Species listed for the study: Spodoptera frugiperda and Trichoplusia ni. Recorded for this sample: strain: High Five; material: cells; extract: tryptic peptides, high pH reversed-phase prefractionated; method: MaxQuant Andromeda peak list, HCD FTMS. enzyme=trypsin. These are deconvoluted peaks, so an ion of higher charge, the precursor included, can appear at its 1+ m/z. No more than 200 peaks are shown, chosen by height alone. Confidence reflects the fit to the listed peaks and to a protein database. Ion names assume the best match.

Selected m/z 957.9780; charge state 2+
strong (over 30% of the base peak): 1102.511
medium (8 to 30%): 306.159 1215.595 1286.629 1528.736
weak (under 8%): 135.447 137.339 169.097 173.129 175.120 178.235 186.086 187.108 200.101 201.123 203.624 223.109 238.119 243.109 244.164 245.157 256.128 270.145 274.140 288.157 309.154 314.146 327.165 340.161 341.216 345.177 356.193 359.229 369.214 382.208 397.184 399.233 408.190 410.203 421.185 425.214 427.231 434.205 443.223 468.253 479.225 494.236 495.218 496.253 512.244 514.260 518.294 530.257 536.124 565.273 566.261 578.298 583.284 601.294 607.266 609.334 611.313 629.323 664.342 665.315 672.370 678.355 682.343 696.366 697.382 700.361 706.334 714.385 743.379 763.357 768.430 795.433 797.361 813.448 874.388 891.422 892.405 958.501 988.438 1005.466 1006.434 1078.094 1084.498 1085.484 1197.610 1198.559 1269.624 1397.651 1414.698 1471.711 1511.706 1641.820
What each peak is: 175.120 y1 +R, 306.159 y2 +M, 421.185 y3 +D, 607.266 y4 +W, 706.334 y5 +V, 763.357 y6 +G, 891.422 y7 +Q, 1005.466 y8 +N, 1102.511 y9 +P, 1215.595 y10 +L, 1286.629 y11 +A, 1414.698 y12 +Q, 1471.711 y13 +G, 1528.736 y14 +G, 1641.820 y15 +L, 187.108 b2 +VS, 274.140 b3 +S, 629.323 b7, 700.361 b8 +A, 813.448 b9 +L, 874.388 y7-NH3, 988.438 y8-NH3, 1084.498 y9-H2O, 1085.484 y9-NH3, 1198.559 y10-NH3, 1397.651 y12-NH3, 1511.706 y14-NH3, 169.097 b2-H2O, 256.128 b3-H2O, 369.214 b4-H2O, 611.313 b7-H2O, 795.433 b9-H2O, 672.370 a8, 173.129 int SL-CO, 186.086 int GQ, 200.101 int QA, 201.123 int SL, 243.109 int NQ, 270.145 int SSL-H2O, 288.157 int SSL, 314.146 int GGQA, 340.161 int PNQ, 345.177 int SSLG, 356.193 int LGGQ, 397.184 int PNQG, 496.253 int PNQGV
Match: VSSLGGQALPNQGVWDMR
Conf.: 0.99
Modifications: none
Elemental formula: C82H131N25O26S
Precursor error: -0.2 ppm
Matched intensity: 86%
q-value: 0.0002
From protein: Protein argonaute-1 (LOC113502232, A0A7E5WFQ8)
Observed mass: 1913.941 Da
Order not shown by the fragments: V1-S2